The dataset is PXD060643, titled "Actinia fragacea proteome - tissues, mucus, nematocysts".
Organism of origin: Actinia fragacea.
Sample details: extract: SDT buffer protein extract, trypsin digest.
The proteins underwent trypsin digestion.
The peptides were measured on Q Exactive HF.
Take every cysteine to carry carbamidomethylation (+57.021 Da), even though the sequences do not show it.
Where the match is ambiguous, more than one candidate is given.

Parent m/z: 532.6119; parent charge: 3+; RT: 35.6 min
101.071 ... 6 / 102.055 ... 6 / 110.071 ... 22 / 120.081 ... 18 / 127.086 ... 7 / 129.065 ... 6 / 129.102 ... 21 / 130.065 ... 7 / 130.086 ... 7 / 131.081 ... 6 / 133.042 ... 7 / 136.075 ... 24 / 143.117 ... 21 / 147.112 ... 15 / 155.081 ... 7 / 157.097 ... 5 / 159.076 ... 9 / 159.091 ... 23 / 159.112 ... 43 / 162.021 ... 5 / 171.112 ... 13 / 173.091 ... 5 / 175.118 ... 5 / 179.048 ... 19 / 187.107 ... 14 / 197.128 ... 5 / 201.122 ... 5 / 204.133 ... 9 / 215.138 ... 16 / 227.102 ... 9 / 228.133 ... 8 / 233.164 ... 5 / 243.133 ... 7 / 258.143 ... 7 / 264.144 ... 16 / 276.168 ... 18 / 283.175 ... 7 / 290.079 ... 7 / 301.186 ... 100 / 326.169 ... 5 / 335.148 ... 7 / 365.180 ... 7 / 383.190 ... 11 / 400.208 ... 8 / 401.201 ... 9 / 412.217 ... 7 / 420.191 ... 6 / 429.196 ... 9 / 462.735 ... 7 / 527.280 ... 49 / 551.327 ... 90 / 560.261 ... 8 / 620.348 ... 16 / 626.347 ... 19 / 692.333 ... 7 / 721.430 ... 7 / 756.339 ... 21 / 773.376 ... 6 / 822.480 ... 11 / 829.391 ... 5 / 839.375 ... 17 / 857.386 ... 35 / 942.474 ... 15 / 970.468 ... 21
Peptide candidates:
  GWRPGSDTIVPEPGK - very strong, 99%
Error: +2.2 ppm
Bonds covered: 8 of 14
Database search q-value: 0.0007
From protein: thioredoxin-dependent peroxiredoxin (LOC116290923, A0A6P8HMN3)
Measured neutral mass: 1594.814 Da
Peptide ends: one end was not made by the enzyme
Stretches of unproven order: G1-R3, P4-D7, P11-E12
Annotation: 102.055 [imm(E)], 127.086 [int PG-CO], 129.102 [y1-H2O], 130.086 [y1-NH3], 147.112 [y1], 155.081 [int PG], 159.091 [imm(W)], 187.107 [y2-NH3], 197.128 [int VP], 204.133 [y2], 215.138 [int TI], 227.102 [int PE], 264.144 [y5²⁺], 283.175 [y3-H2O], 301.186 [y3], 326.169 [int VPE], 400.208 [b3], 412.217 [y4-H2O], 420.191 [b8-H2O²⁺], 429.196 [b8²⁺], 527.280 [y5], 626.347 [y6], 756.339 [b7], 829.391 [a8], 839.375 [b8-H2O], 857.386 [b8], 942.474 [a9], 970.468 [b9]